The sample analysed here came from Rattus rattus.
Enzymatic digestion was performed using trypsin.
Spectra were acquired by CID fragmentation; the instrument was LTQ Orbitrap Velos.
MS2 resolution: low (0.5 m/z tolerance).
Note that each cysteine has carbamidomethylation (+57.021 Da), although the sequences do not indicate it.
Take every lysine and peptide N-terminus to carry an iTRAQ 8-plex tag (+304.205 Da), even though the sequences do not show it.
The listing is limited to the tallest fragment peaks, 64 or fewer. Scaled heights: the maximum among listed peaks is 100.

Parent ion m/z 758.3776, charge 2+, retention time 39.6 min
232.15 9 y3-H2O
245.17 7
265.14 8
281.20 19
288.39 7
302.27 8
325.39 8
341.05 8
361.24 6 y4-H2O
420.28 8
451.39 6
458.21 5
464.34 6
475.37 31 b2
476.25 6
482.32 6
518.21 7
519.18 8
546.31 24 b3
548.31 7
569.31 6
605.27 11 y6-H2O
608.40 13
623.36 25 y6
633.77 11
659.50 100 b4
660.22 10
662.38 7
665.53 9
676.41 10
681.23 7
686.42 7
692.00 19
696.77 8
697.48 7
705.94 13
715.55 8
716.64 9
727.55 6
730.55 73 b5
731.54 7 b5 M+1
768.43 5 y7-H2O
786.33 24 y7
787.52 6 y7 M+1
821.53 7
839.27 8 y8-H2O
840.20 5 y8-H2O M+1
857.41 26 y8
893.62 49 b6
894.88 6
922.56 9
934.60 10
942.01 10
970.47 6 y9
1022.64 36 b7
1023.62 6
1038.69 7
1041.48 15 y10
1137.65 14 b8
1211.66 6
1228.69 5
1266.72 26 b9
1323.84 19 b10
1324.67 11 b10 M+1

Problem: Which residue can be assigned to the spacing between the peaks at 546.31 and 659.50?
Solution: Spacing 113.19 -> leucine or isoleucine (L/I), residue mass 113.08.

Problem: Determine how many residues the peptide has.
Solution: The peptide has 12 residues.

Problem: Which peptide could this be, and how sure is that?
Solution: GIAIAYEDEGSS (confident, 99%)

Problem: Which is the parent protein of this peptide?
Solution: 2-(3-amino-3-carboxypropyl)histidine synthase subunit 2 (Dph2, Q568Y2, Rattus norvegicus), residues 478 to 489.

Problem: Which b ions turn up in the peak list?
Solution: b2, b3, b4, b5, b6, b7, b8, b9 and b10.